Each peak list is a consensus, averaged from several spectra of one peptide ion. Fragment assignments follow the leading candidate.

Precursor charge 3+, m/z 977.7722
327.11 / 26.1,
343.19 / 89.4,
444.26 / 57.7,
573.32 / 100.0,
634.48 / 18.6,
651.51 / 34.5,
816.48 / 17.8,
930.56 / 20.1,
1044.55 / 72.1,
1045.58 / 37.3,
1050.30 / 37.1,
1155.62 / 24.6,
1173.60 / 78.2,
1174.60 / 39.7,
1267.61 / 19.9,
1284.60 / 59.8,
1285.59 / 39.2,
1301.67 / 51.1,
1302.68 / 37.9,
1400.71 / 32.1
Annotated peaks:
* 573.32 = y5
* 816.48 = y7
* 930.56 = y8
* 1044.55 = y9
* 1173.60 = y10
* 1301.67 = y11
* 651.51 = y11 2+
* 1400.71 = y12
* 1050.30 = y19 2+
* 343.19 = b3
* 444.26 = b4
* 1155.62 = y10-H2O
* 1284.60 = y11-NH3
* 1045.58 = y9 iso1
* 1174.60 = y10 iso1
* 1285.59 = y11-NH3 iso1
* 1302.68 = y11 iso1
Peptide: VDQTQNM(ox)SGPNTEIVQENNNETHTSK, 0.90
Mods: oxidation on M7 | Elemental formula: C116H187N37O50S | Calculated monoisotopic mass: 2930.2948 Da | Intensity explained: 93% | Backbone bonds with an ion: 10 of 25 | Order not fixed by the main ion series: V1-Q3, Q5-M7, S8-I14, N20-E21, T22-K26

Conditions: The sample was taken from Zea mays. The data were collected using HCD fragmentation. Expect fragment mass errors of up to 0.5 m/z.